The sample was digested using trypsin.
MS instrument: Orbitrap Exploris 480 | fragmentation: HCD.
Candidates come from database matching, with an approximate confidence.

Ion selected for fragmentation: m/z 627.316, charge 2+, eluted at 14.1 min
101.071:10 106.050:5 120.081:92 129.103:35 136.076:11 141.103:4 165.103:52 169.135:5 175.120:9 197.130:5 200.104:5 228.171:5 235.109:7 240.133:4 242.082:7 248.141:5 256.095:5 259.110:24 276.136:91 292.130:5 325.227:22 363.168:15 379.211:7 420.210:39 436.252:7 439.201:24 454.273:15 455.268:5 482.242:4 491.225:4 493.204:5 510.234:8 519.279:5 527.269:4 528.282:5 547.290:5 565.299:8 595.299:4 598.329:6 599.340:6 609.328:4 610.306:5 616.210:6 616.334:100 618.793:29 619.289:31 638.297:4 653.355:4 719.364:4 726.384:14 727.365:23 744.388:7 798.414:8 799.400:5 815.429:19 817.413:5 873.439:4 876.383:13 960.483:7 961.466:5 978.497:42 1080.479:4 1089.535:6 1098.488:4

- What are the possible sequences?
  FQYAQPVKEGS, probability 99%

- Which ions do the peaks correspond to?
  616.334	y6
120.081	immonium F
276.136	b2
978.497	y9
420.210	y4
439.201	b3
259.110	b2-NH3
727.365	y7-NH3
325.227	internal PVK
815.429	y8
363.168	internal QYA
726.384	y7-H2O
136.076	immonium Y
101.071	immonium Q
510.234	b4
235.109	internal YA
960.483	y9-H2O
744.388	y7
598.329	y6-H2O
1089.535	y10-NH3
610.306	a5
197.130	internal PV
292.130	internal QY
200.104	internal AQ
519.279	y5
106.050	y1
169.135	internal PV-CO
228.171	internal VK
248.141	a2
961.466	y9-NH3
638.297	b5
491.225	internal QYAQ
482.242	a4

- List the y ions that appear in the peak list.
  y1, y4, y5, y6, y7, y8 and y9.

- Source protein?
  DUF881 domain-containing protein (DEACI_0545, A0A8S0WVW5), residues 225 to 235.